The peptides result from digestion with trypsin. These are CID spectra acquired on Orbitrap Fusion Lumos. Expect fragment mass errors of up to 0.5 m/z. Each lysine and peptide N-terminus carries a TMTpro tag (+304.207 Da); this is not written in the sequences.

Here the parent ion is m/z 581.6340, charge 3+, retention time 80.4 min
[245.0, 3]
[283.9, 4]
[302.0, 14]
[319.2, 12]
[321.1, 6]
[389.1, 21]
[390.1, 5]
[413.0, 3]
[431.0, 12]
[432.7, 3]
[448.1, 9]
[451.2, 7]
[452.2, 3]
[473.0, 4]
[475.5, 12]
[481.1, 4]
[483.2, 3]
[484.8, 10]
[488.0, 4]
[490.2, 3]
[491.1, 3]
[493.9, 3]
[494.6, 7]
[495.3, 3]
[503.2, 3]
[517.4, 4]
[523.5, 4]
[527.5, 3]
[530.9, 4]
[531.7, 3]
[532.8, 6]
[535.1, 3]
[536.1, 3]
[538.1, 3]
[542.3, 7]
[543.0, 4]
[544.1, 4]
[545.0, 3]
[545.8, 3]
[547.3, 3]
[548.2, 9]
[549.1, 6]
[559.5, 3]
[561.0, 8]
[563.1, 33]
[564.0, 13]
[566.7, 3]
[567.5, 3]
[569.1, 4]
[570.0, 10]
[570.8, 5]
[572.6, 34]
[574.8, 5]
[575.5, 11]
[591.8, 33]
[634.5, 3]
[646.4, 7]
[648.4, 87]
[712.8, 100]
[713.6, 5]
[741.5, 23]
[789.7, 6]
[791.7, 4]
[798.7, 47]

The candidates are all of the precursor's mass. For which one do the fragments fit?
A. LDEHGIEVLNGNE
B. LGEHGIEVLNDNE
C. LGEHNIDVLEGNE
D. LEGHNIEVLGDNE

Answer: C

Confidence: almost certain, 99%
Peak annotations: 319.2 -> y(3), 448.1 -> y(4), 475.5 -> b(2), 484.8 -> b(6)^2, 591.8 -> b(8)^2, 648.4 -> b(9)^2, 712.8 -> b(10)^2, 798.7 -> b(12)^2, 302.0 -> y(3)-NH3, 741.5 -> b(4) or b(11)^2